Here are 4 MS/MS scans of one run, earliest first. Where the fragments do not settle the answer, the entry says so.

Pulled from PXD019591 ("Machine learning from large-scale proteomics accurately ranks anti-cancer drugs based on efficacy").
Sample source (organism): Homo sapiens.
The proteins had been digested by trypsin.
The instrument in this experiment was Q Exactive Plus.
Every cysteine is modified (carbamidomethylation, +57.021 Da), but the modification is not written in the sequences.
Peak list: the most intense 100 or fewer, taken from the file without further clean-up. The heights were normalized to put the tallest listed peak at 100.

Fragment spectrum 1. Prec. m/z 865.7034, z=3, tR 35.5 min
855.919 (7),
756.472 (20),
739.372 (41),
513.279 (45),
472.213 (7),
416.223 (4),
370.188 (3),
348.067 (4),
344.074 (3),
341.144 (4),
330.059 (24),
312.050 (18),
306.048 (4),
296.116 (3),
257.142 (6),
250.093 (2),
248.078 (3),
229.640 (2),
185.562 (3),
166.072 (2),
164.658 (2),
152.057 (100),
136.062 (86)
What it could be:
* REEGPPPPS[Phospho]PDGASSDAEPEPPSGR | tentative
* REEGPPPPSPDGASS[Phospho]DAEPEPPSGR | speculative
* REEGPPPPSPDGAS[Phospho]SDAEPEPPSGR | speculative
These differ only in where the modification sits.
Measured neutral mass: 2594.088 Da
Fragment annotation (top candidate): 257.142 y(5)++, 341.144 internal PDGA, 370.188 y(7)++, 416.223 y(4), 472.213 b(4), 513.279 y(5), 739.372 y(7)

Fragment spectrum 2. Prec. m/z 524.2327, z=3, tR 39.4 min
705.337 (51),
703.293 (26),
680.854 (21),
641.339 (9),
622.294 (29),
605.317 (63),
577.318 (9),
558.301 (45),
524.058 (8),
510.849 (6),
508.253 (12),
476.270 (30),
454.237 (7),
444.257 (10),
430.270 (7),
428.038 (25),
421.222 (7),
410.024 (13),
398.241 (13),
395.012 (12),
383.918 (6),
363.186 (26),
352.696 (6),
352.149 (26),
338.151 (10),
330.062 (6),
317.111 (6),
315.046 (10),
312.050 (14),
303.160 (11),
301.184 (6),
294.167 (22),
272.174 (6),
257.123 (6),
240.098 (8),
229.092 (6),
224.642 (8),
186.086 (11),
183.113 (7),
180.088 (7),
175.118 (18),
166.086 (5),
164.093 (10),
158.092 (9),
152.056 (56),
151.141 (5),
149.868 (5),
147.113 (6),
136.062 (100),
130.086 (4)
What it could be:
* RHS[Phospho]LEVM[Oxidation]NSM[Oxidation]VR | firm
Modifications: phosphorylation on S3, oxidation on M7 and oxidation on M10
Elemental formula: C59H104N21O23PS2
Measured neutral mass: 1569.676 Da
Order not shown by the fragments: R1-H2, S3-E5, V6-M7, M10-V11
Fragment annotation: 158.092 y(1)-NH3, 175.118 y(1), 294.167 b(2), 303.160 b(5)-H3PO4++, 352.149 b(5)++, 352.696 b(6)-H3PO4++, 363.186 b(3)-H3PO4, 421.222 y(3), 444.257 y(4)-CH4SO, 476.270 b(4)-H3PO4, 508.253 y(4), 558.301 y(5)-CH4SO, 605.317 b(5)-H3PO4, 622.294 y(5), 703.293 b(5), 705.337 y(6)-CH4SO

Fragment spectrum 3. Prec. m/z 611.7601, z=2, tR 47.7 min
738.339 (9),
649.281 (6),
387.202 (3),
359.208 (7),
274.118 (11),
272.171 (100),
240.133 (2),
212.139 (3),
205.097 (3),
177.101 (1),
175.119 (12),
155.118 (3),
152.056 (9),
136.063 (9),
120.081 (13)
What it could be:
* FGS[Phospho]LTYSDPR | good
Modifications: phosphorylation on S3
Elemental formula: C51H76N13O20P
Measured neutral mass: 1221.506 Da
Order not shown by the fragments: F1-G2, S3-L4, T5-S7
Fragment annotation: 120.081 imm(F), 175.119 y(1), 177.101 a(2), 205.097 b(2), 272.171 y(2), 274.118 b(3)-H3PO4, 387.202 y(3), 738.339 y(6)

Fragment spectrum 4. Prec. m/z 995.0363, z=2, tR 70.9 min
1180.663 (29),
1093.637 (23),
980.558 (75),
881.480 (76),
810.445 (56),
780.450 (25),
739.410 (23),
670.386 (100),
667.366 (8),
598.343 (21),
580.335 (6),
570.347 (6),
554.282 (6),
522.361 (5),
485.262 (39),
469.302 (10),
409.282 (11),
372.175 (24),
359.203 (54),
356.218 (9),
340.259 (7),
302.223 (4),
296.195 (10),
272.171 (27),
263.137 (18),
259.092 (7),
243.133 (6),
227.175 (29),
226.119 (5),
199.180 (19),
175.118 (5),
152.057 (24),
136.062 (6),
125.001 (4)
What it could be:
* IIIEELSLVAAS[Phospho]PTLSPR | firm
Modifications: phosphorylation on S12
Elemental formula: C86H150N21O30P
Measured neutral mass: 1988.058 Da
Order not shown by the fragments: L6-S12, P13-L15
Fragment annotation: 175.118 y(1), 199.180 a(2), 227.175 b(2), 243.133 internal IE, 259.092 internal EE, 272.171 y(2), 340.259 b(3), 356.218 internal IIE, 359.203 y(3), 372.175 internal IEE, 469.302 b(4), 485.262 internal IIEE, 570.347 a(5), 580.335 b(5)-H2O, 598.343 b(5), 670.386 y(6), 739.410 y(7)-H3PO4, 780.450 b(7)-H2O, 810.445 y(8)-H3PO4, 881.480 y(9)-H3PO4, 980.558 y(10)-H3PO4, 1093.637 y(11)-H3PO4, 1180.663 y(12)-H3PO4